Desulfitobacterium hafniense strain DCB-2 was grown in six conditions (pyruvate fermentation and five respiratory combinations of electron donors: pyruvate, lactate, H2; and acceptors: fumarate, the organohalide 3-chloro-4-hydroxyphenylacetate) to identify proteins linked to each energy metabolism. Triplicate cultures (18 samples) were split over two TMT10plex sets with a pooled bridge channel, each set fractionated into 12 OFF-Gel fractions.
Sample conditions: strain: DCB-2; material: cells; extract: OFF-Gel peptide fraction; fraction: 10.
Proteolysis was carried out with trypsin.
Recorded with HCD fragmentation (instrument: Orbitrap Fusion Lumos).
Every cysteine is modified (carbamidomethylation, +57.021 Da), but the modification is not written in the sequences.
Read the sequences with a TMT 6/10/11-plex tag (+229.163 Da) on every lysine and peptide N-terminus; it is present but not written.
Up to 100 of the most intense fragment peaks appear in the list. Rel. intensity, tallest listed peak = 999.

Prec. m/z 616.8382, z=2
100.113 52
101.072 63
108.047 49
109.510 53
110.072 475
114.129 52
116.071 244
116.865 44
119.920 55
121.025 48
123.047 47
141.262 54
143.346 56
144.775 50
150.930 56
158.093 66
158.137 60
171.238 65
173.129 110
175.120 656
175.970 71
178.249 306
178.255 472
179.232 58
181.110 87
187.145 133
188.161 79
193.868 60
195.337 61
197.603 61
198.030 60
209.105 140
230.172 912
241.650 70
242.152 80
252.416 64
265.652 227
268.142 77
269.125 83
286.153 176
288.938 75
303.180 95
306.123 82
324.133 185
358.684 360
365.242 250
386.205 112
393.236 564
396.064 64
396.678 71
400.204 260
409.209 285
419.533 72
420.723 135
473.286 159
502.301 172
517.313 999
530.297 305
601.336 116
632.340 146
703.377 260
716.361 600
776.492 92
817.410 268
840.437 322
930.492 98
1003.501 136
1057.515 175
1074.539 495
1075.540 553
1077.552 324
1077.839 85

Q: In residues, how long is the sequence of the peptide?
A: 8 residues in total.

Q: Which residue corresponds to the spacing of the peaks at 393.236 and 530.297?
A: Gap of 137.061 observed, consistent with residue mass 137.059 for histidine (H).

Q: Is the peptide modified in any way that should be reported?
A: No, none.

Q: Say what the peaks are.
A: imm Q (101.07), imm H (110.07), y1-NH3 (158.09), y1 (175.12), int. HA-CO (181.11), int. HA (209.11), whole tag (230.17), int. LQ (242.15), y2-NH3 (286.15), y2 (303.18), int. HAD (324.13), b4++ (358.68), a1 (365.24), b1 (393.24), b5-H2O++ (400.20), b5++ (409.21), y7++ (420.72), a2 (502.30), y4 (517.31), b2 (530.30), b3 (601.34), y5 (632.34), y6 (703.38), b4 (716.36), b5 (817.41), y7 (840.44), b6 (930.49)

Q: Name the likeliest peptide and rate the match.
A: YHADTLQR - 99%

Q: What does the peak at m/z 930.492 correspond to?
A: The identity of the m/z 930.492 peak is b6: the first 6 residues (YHADTL), charge 1+.

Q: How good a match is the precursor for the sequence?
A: theoretical_mz=616.8329; error=+8.6 ppm.

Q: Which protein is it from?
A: Ribonuclease 3 (rnc, B8FRR9), residues 24 to 31.